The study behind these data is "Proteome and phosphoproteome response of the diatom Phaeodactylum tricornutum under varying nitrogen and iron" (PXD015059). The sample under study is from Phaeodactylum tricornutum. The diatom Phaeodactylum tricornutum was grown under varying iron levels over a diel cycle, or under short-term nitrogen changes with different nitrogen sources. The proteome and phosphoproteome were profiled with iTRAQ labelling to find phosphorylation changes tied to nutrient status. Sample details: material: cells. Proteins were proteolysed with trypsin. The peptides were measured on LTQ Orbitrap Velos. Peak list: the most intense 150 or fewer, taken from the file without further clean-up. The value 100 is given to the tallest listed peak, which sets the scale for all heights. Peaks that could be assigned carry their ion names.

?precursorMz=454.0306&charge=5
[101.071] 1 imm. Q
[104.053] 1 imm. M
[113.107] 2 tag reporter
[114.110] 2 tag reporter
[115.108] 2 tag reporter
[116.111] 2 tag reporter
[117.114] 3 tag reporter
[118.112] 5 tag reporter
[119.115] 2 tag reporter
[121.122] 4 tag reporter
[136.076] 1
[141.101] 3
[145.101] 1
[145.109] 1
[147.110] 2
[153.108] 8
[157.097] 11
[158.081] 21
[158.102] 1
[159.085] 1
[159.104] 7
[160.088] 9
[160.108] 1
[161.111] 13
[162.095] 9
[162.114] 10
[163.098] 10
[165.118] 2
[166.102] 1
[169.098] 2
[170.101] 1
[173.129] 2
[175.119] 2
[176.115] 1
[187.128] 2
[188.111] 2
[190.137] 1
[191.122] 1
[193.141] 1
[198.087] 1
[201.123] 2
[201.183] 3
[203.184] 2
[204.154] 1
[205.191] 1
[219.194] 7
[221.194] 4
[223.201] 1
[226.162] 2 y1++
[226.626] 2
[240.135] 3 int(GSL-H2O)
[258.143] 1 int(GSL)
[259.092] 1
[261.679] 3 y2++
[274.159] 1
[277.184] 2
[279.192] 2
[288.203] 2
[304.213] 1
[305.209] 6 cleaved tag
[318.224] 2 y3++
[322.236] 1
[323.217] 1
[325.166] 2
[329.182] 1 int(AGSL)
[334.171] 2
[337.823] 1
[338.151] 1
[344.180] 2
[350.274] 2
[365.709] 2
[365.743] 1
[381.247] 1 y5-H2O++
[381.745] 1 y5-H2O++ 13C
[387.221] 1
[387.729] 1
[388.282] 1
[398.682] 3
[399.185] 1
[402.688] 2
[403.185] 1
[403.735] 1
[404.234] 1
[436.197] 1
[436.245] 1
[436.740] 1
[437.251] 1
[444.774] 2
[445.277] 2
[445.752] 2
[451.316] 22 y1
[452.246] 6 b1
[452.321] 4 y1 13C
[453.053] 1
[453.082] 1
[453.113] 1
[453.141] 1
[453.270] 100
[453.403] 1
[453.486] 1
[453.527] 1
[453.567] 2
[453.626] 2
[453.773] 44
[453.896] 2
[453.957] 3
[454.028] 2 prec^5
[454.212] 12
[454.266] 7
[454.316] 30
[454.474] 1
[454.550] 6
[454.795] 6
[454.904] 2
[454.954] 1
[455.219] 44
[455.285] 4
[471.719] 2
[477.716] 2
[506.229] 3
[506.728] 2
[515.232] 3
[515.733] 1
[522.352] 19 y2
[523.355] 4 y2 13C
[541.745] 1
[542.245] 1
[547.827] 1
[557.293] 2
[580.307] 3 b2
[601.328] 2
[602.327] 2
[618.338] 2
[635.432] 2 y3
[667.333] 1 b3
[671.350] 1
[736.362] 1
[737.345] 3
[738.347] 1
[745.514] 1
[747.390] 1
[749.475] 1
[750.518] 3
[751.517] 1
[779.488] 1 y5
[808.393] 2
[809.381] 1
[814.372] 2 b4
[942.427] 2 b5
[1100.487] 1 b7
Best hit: (+304.21)-M(+15.99)QSM(+15.99)QSASDNAGSLAK(+304.21)
Assignment confidence: almost certain, 99%
Elemental formula: C77[13C]14H156N26[15N]2O34S2 | Calculated mass: 2265.1191 Da | Bond coverage: 10 of 15 | Source protein: ATP synthase gamma chain, chloroplastic (ATPC, Q41075) | Location: 326-341 | Protein's organism: Phaeodactylum tricornutum | Neutral mass: 2265.117 Da